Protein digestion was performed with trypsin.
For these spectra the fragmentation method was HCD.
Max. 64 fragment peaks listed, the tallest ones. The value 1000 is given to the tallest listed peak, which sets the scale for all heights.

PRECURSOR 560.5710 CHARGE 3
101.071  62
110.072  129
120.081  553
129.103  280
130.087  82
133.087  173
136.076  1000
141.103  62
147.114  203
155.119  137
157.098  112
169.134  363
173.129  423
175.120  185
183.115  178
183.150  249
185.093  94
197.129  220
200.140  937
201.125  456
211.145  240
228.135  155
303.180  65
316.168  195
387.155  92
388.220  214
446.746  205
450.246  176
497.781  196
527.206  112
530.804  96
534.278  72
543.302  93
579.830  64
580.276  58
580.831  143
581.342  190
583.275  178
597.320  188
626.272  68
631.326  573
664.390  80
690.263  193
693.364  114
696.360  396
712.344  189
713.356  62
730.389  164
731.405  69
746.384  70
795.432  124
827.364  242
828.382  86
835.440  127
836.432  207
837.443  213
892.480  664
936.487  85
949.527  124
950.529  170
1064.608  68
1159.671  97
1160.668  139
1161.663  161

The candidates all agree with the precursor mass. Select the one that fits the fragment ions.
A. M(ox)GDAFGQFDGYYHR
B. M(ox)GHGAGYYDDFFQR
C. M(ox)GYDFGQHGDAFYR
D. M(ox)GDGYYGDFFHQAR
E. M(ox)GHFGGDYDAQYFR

Answer: B, M(ox)GHGAGYYDDFFQR.

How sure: 0.99
Assignments:
imm(Q)	101.071
imm(H)	110.072
imm(F)	120.081
imm(Y)	136.076
y1	175.120
y2	303.180
y3	450.246
b6	527.206
y4	597.320
b7-CH4SO	626.272
b7	690.263
y5	712.344
y6	827.364